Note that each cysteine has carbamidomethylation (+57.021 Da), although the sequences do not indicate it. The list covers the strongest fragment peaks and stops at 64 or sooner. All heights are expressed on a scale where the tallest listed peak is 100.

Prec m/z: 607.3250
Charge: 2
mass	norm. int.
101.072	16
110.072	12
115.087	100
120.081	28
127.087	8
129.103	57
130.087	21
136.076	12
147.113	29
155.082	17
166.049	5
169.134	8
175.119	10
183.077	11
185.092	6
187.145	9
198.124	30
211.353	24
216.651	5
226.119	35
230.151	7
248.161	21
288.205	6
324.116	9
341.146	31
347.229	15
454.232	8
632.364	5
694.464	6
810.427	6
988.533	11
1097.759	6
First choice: [Delta:H(2)C(2)]-AQDLQDAVVTK 85%
Modified residues: an acetaldehyde adduct on the N-terminus
Error: +0.4 ppm
Explained intensity: 52%
Cleavages seen: 7 of 10
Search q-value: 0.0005
Precursor neutral mass: 1212.635 Da
Residues the ladder does not order: A1-Q2, D6-V8
Peak identities:
  129.103 y1-H2O
  226.119 b2
  341.146 b3
  198.124 a2
  147.113 y1
  248.161 y2
  130.087 y1-NH3
  101.072 imm Q
  347.229 y3
  988.533 y9
  324.116 b3-NH3
  454.232 b4
  230.151 y2-H2O
  632.364 y6

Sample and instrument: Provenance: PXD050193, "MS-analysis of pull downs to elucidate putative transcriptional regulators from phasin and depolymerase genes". The sample under study is from Cupriavidus necator H16. enzyme=trypsin. Data were collected on Q Exactive HF. Processing: isotope clusters collapsed and converted to charge 1; other peaks left as measured.